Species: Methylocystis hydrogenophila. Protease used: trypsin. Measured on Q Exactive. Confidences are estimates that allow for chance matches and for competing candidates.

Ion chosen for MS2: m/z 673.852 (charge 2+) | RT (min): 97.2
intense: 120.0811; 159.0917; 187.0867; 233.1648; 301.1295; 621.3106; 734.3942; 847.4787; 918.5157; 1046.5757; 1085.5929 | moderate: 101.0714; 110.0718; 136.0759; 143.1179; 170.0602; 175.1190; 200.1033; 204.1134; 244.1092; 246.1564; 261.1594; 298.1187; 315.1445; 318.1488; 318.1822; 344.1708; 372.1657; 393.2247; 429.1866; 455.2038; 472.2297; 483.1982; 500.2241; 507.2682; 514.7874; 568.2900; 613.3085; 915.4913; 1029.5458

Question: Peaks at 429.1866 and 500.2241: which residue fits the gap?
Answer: The gap is 71.0375, which matches alanine (A), residue mass 71.0371.

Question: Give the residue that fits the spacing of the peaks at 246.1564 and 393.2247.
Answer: The interval measures 147.0683 and matches phenylalanine (F), residue mass 147.0684.

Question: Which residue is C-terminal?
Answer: The residue is arginine (R).

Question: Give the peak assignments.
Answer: 175.1190 [y1]; 246.1564 [y2]; 393.2247 [y3]; 507.2682 [y4]; 621.3106 [y5]; 734.3942 [y6]; 847.4787 [y7]; 918.5157 [y8]; 1046.5757 [y9]; 301.1295 [b3]; 429.1866 [b4]; 500.2241 [b5]; 613.3085 [b6]; 1029.5458 [y9-NH3]; 483.1982 [b5-NH3]; 472.2297 [a5]; 200.1033 [internal QA]; 244.1092 [internal GW]; 315.1445 [internal WQ]; 372.1657 [internal GWQ]; 101.0714 [immonium Q]; 120.0811 [immonium F]; 159.0917 [immonium W]

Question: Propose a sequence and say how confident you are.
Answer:
* GGWQAILNNFAR - 0.99